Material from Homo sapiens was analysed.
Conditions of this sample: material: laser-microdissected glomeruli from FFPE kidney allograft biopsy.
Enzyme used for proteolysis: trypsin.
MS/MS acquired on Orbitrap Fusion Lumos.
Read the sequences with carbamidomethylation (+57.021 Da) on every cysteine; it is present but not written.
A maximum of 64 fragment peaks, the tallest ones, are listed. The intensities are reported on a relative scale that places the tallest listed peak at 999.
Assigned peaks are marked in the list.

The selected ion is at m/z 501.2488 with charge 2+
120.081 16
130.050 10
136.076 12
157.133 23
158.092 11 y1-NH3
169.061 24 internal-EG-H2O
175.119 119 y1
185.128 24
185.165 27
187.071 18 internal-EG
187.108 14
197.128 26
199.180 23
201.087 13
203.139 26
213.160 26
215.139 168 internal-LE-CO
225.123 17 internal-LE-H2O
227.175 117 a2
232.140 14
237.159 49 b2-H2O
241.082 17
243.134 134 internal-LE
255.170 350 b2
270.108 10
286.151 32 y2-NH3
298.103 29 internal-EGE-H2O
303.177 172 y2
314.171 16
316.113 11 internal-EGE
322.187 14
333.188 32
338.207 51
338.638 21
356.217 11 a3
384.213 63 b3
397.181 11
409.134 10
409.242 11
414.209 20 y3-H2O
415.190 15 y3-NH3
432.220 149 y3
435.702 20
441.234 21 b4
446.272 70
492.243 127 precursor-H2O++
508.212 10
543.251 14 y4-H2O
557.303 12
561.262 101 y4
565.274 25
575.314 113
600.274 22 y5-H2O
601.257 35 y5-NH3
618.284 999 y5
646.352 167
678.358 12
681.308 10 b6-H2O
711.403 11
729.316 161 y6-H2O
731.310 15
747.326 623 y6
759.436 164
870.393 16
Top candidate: (+27.99)-LLEGEEQR
Assignment confidence: 0.80
Lower-ranked matches: none in contention
Neutral mass: 1000.483 Da